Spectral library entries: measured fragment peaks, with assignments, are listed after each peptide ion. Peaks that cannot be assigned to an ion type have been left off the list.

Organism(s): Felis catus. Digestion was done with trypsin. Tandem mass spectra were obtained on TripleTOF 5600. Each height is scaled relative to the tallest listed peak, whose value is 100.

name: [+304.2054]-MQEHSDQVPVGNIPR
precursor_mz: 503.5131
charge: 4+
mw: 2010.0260
m/z & Relative & ion \\
110.0710 & 100 & H immonium \\
175.1182 & 53 & y1 \\
255.1458 & 51 & y2-NH3 \\
272.1745 & 30 & y2 \\
368.1923 & 36 & internal PVGN \\
450.2156 & 24 & b5-H2O 2+ \\
459.2251 & 23 & b5 2+ \\
556.3123 & 97 & y5 \\
564.3065 & 32 & b2 \\
655.3917 & 55 & y6 \\
752.4390 & 84 & y7 \\
830.4113 & 41 & b4 \\
1032.4755 & 56 & b6 \\
1160.5453 & 58 & b7 \\
Estimated confidence: very strong, 99%

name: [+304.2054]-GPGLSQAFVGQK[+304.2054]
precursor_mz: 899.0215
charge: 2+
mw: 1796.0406
m/z & Relative & ion \\
305.2103 & 4 & intact tag \\
362.2321 & 17 & b1 \\
451.3170 & 7 & y1 \\
516.3055 & 2 & b3 \\
629.3809 & 8 & b4 \\
636.3965 & 14 & y3 \\
716.4106 & 2 & b5 \\
718.4014 & 1 & y11 2+ \\
735.4551 & 7 & y4 \\
844.4783 & 4 & b6 \\
882.5258 & 5 & y5 \\
915.5173 & 5 & b7 \\
953.5789 & 3 & y6 \\
1161.6750 & 4 & b9 \\
1168.6619 & 3 & y8 \\
1346.7401 & 2 & b11 \\
1435.8260 & 6 & y11 \\
1797.0355 & 100 & p \\
Estimated confidence: very strong, 99%

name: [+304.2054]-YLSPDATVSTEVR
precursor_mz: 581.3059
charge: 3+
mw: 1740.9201
m/z & Relative & ion \\
136.0760 & 32 & Y immonium \\
157.0964 & 9 & internal SP-CO \\
158.0943 & 12 & y1-NH3 \\
175.1184 & 37 & y1 \\
185.0928 & 15 & internal SP \\
213.0865 & 50 & internal PD \\
257.1621 & 17 & y2-NH3 \\
274.1895 & 44 & y2 \\
284.1225 & 13 & internal PDA \\
300.1210 & 18 & internal SPD \\
440.2764 & 39 & a1 \\
468.2760 & 100 & b1 \\
504.2788 & 23 & y4 \\
553.3760 & 9 & a2 \\
573.3088 & 8 & y5-H2O \\
591.3052 & 78 & y5 \\
640.3983 & 10 & a3 \\
650.3798 & 13 & b3-H2O \\
668.3914 & 41 & b3 \\
690.3840 & 30 & y6 \\
791.4216 & 20 & y7 \\
862.4672 & 19 & y8 \\
880.4584 & 19 & b5 \\
951.4967 & 7 & b6 \\
977.4744 & 8 & y9 \\
Estimated confidence: strong, 90%

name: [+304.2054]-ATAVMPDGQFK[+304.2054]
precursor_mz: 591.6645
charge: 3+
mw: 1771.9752
m/z & Relative & ion \\
104.0519 & 11 & M immonium \\
185.0917 & 10 & internal PD-CO \\
213.0868 & 24 & internal PD \\
270.1075 & 12 & internal PDG \\
305.2119 & 16 & intact tag \\
376.2460 & 38 & b1 \\
398.1649 & 11 & internal PDGQ \\
451.3157 & 50 & y1 \\
459.2857 & 20 & b2-H2O \\
477.2966 & 30 & b2 \\
530.3216 & 22 & b3-H2O \\
545.2391 & 3 & internal PDGQF \\
548.3345 & 100 & b3 \\
619.4075 & 13 & a4 \\
629.3895 & 3 & b4-H2O \\
647.4035 & 81 & b4 \\
783.4691 & 10 & y4 \\
898.4919 & 4 & y5 \\
995.5458 & 12 & y6 \\
Estimated confidence: very strong, 99%

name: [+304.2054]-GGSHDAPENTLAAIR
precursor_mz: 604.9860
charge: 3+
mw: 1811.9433
m/z & Relative & ion \\
102.0547 & 19 & E immonium \\
110.0738 & 73 & H immonium \\
175.1193 & 42 & y1 \\
362.2375 & 22 & b1 \\
415.2058 & 27 & b6 2+ \\
430.2808 & 32 & y4 \\
488.2677 & 19 & b3-H2O \\
506.2904 & 47 & b3 \\
543.3640 & 19 & y5 \\
758.3720 & 100 & b5 \\
984.5436 & 77 & y9 \\
Estimated confidence: very strong, 99%